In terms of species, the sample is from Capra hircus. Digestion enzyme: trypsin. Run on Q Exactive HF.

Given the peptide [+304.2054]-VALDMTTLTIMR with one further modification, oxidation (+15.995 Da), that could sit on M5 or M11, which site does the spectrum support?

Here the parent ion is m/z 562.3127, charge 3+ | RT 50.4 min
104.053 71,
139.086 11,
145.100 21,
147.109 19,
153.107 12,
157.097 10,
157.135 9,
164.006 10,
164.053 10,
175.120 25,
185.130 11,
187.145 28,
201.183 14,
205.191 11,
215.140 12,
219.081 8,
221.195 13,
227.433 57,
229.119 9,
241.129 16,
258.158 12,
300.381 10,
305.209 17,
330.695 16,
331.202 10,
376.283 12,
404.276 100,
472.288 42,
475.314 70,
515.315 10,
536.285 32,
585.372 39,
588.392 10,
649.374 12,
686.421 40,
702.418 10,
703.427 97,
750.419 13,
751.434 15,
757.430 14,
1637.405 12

The peptide is [+304.2054]-VALDMTTLTIM[+15.9949]R; the site is M11. y4+ at 536.285, y5+ at 649.374 and y6+ at 750.419 can be explained by M11 but not by M5.

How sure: almost certain
Peaks accounted for:
104.053: immonium M
157.135: internal-AL-CO
175.120: y1+
185.130: internal-AL
187.145: internal-TL-CO
215.140: internal-TL
229.119: internal-LD
258.158: y2-CH4SO+
305.209: whole tag
376.283: a1+
404.276: b1+
472.288: y4-CH4SO+
475.314: b2+
536.285: y4+
585.372: y5-CH4SO+
588.392: b3+
649.374: y5+
686.421: y6-CH4SO+
703.427: b4+
750.419: y6+